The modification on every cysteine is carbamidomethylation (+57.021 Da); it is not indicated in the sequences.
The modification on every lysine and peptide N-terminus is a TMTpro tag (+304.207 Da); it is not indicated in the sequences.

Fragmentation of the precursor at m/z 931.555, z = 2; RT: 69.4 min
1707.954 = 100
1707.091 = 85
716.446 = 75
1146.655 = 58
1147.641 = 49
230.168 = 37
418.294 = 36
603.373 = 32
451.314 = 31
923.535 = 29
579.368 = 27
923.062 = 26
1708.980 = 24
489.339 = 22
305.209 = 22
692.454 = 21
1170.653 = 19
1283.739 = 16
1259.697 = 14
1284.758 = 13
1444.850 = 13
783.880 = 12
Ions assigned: 451.314 = y1, 579.368 = y2, 692.454 = y3, 1146.655 = y7, 418.294 = b1, 603.373 = b3, 716.446 = b4, 1170.653 = b8, 1283.739 = b9, 305.209 = whole tag
Candidate sequences:
1. LANLPEEVIQK - confident, 99%
Mods: only the fixed ones; Formula: C72[13C]14H146N16[15N]4O24; Matched intensity: 44%; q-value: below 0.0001; Neutral mass: 1861.095 Da

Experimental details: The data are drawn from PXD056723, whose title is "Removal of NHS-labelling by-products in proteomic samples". The study's record names Homo sapiens and Bos taurus. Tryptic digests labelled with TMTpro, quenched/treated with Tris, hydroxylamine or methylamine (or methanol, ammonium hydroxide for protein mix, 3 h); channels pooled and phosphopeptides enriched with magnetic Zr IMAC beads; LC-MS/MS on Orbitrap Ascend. Experimental condition: strain: Expi293; material: cell line tryptic peptides; treatment: Tris quench. The proteins were cleaved with trypsin. Measured on Orbitrap Ascend (HCD).